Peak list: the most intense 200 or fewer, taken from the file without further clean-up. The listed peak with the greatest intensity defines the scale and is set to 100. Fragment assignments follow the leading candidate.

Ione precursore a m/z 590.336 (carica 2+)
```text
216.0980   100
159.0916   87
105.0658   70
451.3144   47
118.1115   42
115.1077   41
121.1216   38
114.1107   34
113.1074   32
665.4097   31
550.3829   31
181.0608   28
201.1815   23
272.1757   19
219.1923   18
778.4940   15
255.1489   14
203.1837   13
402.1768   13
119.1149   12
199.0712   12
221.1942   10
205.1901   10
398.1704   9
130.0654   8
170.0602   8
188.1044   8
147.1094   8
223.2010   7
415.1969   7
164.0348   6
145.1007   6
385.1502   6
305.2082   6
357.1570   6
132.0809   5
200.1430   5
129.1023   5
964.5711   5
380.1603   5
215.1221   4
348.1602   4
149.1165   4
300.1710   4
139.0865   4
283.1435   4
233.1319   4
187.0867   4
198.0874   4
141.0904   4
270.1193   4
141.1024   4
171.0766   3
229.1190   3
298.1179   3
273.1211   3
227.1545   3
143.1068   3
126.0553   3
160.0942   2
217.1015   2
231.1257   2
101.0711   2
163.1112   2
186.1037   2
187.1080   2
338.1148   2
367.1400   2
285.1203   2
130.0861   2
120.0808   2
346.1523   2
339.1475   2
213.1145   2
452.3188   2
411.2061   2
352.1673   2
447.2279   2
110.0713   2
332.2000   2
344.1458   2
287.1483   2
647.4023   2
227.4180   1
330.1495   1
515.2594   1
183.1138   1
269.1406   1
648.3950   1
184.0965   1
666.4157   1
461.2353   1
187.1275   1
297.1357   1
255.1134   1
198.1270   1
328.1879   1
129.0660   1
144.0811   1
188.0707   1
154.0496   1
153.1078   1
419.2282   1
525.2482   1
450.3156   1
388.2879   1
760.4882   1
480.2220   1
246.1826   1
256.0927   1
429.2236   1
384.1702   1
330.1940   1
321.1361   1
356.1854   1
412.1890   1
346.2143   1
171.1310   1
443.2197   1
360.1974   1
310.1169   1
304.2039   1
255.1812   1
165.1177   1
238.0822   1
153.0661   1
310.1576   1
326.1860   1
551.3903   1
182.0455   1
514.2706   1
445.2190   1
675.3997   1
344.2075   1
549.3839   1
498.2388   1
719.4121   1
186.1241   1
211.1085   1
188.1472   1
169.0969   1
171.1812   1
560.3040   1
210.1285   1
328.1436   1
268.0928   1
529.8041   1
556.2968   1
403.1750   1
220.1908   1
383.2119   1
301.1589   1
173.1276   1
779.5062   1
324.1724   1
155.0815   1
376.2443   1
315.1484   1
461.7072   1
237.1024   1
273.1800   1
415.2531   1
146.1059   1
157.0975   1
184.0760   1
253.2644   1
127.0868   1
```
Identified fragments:
Q immonium 101.0711
tag reporter 113.1074
tag reporter 114.1107
tag reporter 115.1077
tag reporter 118.1115
tag reporter 119.1149
tag reporter 121.1216
W immonium 159.0916
W immonium isotope 160.0942
a2 188.1044
b2-18 198.0874
b2-17 199.0712
b2 216.0980
b2 isotope 217.1015
internal LD 229.1190
internal WL-28 272.1757
internal WL-28 isotope 273.1800
internal WL 300.1710
internal LDV 328.1879
b3-17 385.1502
b3 402.1768
internal WLD 415.1969
y1 451.3144
y1 isotope 452.3188
b4 515.2594
y2 550.3829
y2 isotope 551.3903
y3-18 647.4023
y3 665.4097
y3 isotope 666.4157
y4-18 760.4882
y4 778.4940
y5 964.5711
Assignment: SQWLDVK(+304.21) (confidence 95%)
PTMs: an iTRAQ 8-plex tag on K7 | Molecular formula: C47[13C]7H86N13[15N]O15 | Monoisotopic mass: 1178.6602 Da | Explained intensity: 58% | Order taken from the database: S1-Q2

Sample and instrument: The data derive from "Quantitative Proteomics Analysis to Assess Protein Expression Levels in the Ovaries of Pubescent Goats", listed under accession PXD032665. The sample originates from Capra hircus. The peptides result from digestion with trypsin. The instrument used was Q Exactive HF.